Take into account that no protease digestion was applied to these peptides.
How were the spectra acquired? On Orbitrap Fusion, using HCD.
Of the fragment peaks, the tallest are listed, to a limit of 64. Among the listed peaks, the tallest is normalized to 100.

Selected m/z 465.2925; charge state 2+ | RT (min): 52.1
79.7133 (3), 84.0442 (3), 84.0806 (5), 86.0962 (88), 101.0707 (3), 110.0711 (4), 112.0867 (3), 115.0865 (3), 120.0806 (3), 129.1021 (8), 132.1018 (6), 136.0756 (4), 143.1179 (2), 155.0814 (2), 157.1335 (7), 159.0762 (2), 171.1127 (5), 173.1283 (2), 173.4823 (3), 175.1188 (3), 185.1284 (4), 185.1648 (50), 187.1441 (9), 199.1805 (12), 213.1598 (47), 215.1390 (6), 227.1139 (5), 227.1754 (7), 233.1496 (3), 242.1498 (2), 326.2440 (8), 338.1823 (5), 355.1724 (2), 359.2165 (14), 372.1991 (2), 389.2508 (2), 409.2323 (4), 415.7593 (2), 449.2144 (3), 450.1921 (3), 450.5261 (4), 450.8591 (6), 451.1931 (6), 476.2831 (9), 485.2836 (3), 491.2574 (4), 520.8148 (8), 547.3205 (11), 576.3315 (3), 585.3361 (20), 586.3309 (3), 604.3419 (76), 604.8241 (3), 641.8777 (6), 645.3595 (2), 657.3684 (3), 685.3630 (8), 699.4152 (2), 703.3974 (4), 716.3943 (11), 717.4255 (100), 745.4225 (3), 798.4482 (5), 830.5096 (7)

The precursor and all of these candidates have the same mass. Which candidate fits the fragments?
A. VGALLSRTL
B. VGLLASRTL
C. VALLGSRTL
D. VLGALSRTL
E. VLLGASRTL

VLLGASRTL, option E.

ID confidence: 99%
Fragment matches: y1 at 132.1018 | y2 at 233.1496 | y3 at 389.2508 | y4 at 476.2831 | y5 at 547.3205 | y6 at 604.3419 | y7 at 717.4255 | y7^2 at 359.2165 | y8 at 830.5096 | y8^2 at 415.7593 | b2 at 213.1598 | b3 at 326.2440 | y2-H2O at 215.1390 | y6-H2O at 586.3309 | y7-H2O at 699.4152 | a2 at 185.1648 | LG-CO internal at 143.1179 | AS internal at 159.0762 | LG internal at 171.1127 | LL-CO internal at 199.1805 | LL internal at 227.1754 | LGA internal at 242.1498 | GASR internal at 372.1991 | Imm-L/I at 86.0962 | Imm-R-NH3 at 112.0867